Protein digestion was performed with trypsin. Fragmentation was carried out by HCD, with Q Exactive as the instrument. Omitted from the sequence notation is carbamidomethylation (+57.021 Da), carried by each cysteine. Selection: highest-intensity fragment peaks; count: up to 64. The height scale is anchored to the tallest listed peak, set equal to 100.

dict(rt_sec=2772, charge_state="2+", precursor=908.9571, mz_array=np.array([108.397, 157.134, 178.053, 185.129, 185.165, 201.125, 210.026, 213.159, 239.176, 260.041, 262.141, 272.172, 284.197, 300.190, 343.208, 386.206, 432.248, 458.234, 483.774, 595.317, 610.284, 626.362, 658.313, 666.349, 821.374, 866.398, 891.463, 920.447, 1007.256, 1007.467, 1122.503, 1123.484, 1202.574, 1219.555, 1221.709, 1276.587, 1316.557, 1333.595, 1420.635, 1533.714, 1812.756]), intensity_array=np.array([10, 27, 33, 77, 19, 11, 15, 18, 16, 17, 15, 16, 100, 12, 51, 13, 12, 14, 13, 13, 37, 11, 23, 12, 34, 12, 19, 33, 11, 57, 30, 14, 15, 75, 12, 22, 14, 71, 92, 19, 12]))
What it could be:
* AIVISGGPN[Deamidated]SVYAEDAPR 99%
Molecular formula: C79H125N21O28 | Precursor error: -0.4 ppm | Intensity explained: 75% | Order not shown by the fragments: A1-I2, A13-E14, P17-R18
Peak assignments: 157.134 = a2 | 185.129 = b2 | 185.165 = int. IV-CO | 213.159 = int. IV | 272.172 = y2 | 284.197 = b3 | 300.190 = int. VIS | 343.208 = y3 | 458.234 = y4 | 610.284 = y11++ | 658.313 = y6 | 821.374 = y7 | 920.447 = y8 | 1007.467 = y9 | 1122.503 = y10 | 1219.555 = y11 | 1276.587 = y12 | 1316.557 = y13-NH3 | 1333.595 = y13 | 1420.635 = y14 | 1533.714 = y15